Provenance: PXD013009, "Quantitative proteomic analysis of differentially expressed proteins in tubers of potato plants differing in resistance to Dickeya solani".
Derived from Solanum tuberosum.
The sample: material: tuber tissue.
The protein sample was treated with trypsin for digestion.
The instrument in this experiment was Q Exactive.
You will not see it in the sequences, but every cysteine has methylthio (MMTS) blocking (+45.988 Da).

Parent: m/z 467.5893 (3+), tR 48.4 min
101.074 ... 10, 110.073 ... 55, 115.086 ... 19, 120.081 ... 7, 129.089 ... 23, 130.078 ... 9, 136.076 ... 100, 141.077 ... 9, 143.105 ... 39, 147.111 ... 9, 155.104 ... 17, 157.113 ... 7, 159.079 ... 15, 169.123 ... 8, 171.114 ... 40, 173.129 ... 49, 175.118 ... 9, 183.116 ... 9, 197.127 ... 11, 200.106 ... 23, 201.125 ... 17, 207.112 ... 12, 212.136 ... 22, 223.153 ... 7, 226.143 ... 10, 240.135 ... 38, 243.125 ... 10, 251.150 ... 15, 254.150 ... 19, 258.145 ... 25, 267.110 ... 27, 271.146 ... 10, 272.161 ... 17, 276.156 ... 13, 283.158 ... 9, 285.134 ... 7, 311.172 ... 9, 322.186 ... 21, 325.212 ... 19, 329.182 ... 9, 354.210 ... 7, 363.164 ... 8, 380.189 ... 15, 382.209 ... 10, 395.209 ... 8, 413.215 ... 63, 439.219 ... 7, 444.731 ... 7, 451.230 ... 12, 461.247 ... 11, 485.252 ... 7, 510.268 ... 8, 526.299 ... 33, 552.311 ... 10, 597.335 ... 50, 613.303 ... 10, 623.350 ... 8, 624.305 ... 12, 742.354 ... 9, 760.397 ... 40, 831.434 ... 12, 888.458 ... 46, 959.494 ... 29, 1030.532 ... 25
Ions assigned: 110.073 is Imm-H | 136.076 is Imm-Y | 147.111 is y(1) | 171.114 is b(2) | 173.129 is int. TV-28 | 201.125 is int. TV | 207.112 is y(3)^2 | 223.153 is int. LH-28 | 251.150 is int. LH | 254.150 is b(3)-18 | 258.145 is y(2)-18 | 267.110 is int. HE | 272.161 is b(3) | 276.156 is y(2) | 322.186 is int. ALH | 329.182 is int. GTVA | 363.164 is int. AGAY | 395.209 is y(3)-18 | 413.215 is y(3) | 444.731 is y(8)^2 | 451.230 is int. ALHE | 485.252 is int. YALH | 526.299 is y(4) | 552.311 is b(7)-18 | 597.335 is y(5) | 623.350 is b(8)-18 | 760.397 is y(6) | 831.434 is y(7) | 888.458 is y(8) | 959.494 is y(9) | 1030.532 is y(10)
Ranked matches:
#1 LGTVAAGAYALHEK [firm, 99%]
Precursor error: +0.1 ppm
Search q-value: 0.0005
Precursor neutral mass: 1399.746 Da
Residues whose order the peaks leave open: L1-G2